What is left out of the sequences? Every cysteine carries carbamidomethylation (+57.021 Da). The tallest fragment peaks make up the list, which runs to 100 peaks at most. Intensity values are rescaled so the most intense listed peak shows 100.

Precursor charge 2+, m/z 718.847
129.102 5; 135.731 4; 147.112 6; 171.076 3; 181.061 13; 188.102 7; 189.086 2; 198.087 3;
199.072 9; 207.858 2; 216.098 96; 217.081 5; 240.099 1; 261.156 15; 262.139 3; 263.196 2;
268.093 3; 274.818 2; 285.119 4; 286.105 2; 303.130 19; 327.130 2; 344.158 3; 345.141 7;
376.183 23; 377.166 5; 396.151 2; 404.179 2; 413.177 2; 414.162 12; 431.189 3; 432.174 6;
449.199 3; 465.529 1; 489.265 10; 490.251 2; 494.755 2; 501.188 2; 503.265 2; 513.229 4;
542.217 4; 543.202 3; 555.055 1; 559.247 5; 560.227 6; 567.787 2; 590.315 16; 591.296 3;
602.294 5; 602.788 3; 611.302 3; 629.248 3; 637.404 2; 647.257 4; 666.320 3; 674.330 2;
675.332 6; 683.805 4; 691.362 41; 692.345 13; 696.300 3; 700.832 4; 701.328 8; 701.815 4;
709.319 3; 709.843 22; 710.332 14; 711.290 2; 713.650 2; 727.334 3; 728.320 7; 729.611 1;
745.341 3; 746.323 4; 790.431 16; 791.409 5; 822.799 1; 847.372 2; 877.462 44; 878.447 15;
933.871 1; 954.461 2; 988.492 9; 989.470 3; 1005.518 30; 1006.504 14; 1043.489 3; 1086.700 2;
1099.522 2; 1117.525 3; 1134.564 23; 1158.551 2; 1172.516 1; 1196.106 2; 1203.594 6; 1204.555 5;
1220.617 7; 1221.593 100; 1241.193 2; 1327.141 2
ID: SQSQQ(deam)SVTTIDNK
Match confidence: 75%
Also possible: SQSQ(deam)QSVTTIDNK (prob. 20%)
Same sequence; the site is what is uncertain.
Organism: Schizosaccharomyces pombe; Observed mass: 1435.679 Da
What each peak is for the first candidate: 147.112 (y1+) | 261.156 (y2+) | 376.183 (y3+) | 489.265 (y4+) | 590.315 (y5+) | 691.362 (y6+) | 790.431 (y7+) | 877.462 (y8+) | 1006.504 (y9+) | 1134.564 (y10+) | 567.787 (y10++) | 1221.593 (y11+) | 611.302 (y11++) | 675.332 (y12++) | 216.098 (b2+) | 303.130 (b3+) | 431.189 (b4+) | 560.227 (b5+) | 647.257 (b6+) | 746.323 (b7+) | 847.372 (b8+) | 129.102 (y1-H2O+) | 674.330 (y6-NH3+) | 988.492 (y9-H2O+) | 989.470 (y9-NH3+) | 494.755 (y9-H2O++) | 1117.525 (y10-NH3+) | 1203.594 (y11-H2O+) | 602.294 (y11-H2O++) | 602.788 (y11-NH3++) | 666.320 (y12-H2O++) | 198.087 (b2-H2O+) | 199.072 (b2-NH3+) | 285.119 (b3-H2O+) | 286.105 (b3-NH3+) | 413.177 (b4-H2O+) | 414.162 (b4-NH3+) | 542.217 (b5-H2O+) | 543.202 (b5-NH3+) | 629.248 (b6-H2O+) | 728.320 (b7-H2O+) | 1043.489 (b10-H2O+) | 188.102 (a2+) | 709.843 (p-H2O++) | 710.332 (p-NH3++) | 189.086 (Q(deam)S-CO internal) | 217.081 (Q(deam)S internal) | 327.130 (SQQ(deam)-H2O internal) | 344.158 (QSQ internal) | 345.141 (SQQ(deam) internal) | 432.174 (SQQ(deam)S internal)

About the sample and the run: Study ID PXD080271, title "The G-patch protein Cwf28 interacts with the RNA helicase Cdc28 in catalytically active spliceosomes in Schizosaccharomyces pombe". The sample is from Schizosaccharomyces pombe. Peptides were produced with trypsin as the protease. Instrument: LTQ Orbitrap Elite; fragmentation: HCD.